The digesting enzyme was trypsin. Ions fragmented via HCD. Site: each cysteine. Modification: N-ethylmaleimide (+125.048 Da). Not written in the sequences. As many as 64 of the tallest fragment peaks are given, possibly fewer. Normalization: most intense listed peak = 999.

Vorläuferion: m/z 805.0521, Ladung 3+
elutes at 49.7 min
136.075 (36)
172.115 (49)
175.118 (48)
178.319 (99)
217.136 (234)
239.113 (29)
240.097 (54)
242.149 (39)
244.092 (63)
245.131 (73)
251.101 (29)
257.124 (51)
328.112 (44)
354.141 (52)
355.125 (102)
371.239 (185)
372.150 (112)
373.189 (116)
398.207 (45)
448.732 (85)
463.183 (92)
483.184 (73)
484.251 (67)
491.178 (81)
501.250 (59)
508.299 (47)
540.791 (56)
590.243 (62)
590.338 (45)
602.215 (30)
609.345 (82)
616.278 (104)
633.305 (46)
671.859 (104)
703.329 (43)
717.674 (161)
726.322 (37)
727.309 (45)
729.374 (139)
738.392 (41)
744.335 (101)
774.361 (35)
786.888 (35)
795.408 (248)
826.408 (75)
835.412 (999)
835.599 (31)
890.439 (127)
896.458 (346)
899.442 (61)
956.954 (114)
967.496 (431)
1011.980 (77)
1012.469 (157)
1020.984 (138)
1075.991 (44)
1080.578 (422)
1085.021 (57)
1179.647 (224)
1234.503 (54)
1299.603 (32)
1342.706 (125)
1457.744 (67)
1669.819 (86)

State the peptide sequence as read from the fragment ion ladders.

The precursor ion (m/z 805.0521, charge 3+) has a neutral mass of 2412.134 Da.

y series, reading in from the C-terminus, initial value water plus a proton (19.018):
y1 175.118: +156.100 = R
y3 371.239: +196.121 = a gap that could be P + V
y4 508.299: +137.060 = H
y5 609.345: +101.046 = T
y6 738.392: +129.047 = E
y7 795.408: +57.016 = G
y8 896.458: +101.050 = T
y9 967.496: +71.038 = A
y10 1080.578: +113.082 = L/I
y11 1179.647: +99.069 = V
y12 1342.706: +163.059 = Y
y13 1457.744: +115.038 = D
y15 1669.819: +212.075 = a gap that could be D + P
Interval from the last y ion to the full peptide (MH+): 743.32 = a stretch that the mass alone does not identify

The b series goes from the N-terminus, and its starting value is a proton (1.007):
b2 245.131: +244.124 = a gap that could be F + P, or L/I + M
b3 373.189: +128.058 = Q
b4 501.250: +128.061 = Q
b5 616.278: +115.028 = D
b6 744.335: +128.057 = Q
b? 1234.503: +490.168 = a stretch that the mass alone does not identify

From these steps alone: [244.124 Da]QQDQ[212.075 Da]DYVLATGETH[196.121 Da]R. Each L may be isoleucine.

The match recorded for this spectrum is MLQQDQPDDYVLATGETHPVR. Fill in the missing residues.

The gap of 244.124 is ML, calculated 244.125.
The gap of 212.075 is PD, calculated 212.080.
The gap of 196.121 is PV, calculated 196.121.
Calculated mass 2412.138 Da; observed 2412.134 Da.

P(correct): 0.99
Marked peaks:
175.118  y1
371.239  y3
508.299  y4
609.345  y5
738.392  y6
795.408  y7
398.207  y7 2+
896.458  y8
448.732  y8 2+
967.496  y9
484.251  y9 2+
1080.578  y10
540.791  y10 2+
1179.647  y11
1342.706  y12
671.859  y12 2+
1457.744  y13
729.374  y13 2+
786.888  y14 2+
1669.819  y15
835.412  y15 2+
899.442  y16 2+
956.954  y17 2+
1020.984  y18 2+
1085.021  y19 2+
245.131  b2
373.189  b3
501.250  b4
616.278  b5
744.335  b6
1234.503  b10
826.408  y15-H2O 2+
890.439  y16-H2O 2+
1011.980  y18-H2O 2+
1012.469  y18-NH3 2+
726.322  b6-H2O
727.309  b6-NH3
217.136  a2
239.113  internal-TH
242.149  internal-LQ
244.092  internal-QD
257.124  internal-QQ
328.112  internal-PDD
372.150  internal-QQD
491.178  internal-PDDY
590.243  internal-PDDYV
703.329  internal-PDDYVL
136.075  immonium Y